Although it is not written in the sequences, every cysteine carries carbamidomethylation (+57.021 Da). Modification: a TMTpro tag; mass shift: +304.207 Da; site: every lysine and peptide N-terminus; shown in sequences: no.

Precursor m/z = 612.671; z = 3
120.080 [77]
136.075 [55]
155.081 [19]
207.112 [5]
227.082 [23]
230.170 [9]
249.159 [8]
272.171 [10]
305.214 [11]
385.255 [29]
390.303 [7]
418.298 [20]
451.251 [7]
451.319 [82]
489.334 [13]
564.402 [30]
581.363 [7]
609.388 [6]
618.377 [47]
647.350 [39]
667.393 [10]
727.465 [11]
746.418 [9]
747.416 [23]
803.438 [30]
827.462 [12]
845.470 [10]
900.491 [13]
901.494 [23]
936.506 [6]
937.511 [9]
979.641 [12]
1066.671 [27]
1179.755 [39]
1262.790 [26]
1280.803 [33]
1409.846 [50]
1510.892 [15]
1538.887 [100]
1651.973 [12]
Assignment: LAEFGNPGVFDLPR
P(correct): 99%
PTMs: only the fixed ones
Molecular formula: C79[13C]7H131N19[15N]2O23
Calculated monoisotopic mass: 1834.9902 Da
Explained intensity: 32%
Backbone bonds with an ion: 9 of 13
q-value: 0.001
Fragment ions: 272.171 y(2), 385.255 y(3), 647.350 y(5), 746.418 y(6), 803.438 y(7), 900.491 y(8), 418.298 b(1), 489.334 b(2), 618.377 b(3), 936.506 b(6), 390.303 a(1), 120.080 immonium F, 305.214 intact tag

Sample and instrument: Proteolysis: trypsin. The measurements were made on Orbitrap Exploris 480. Fragment m/z values are singly charged equivalents where a charge could be assigned, and as recorded otherwise.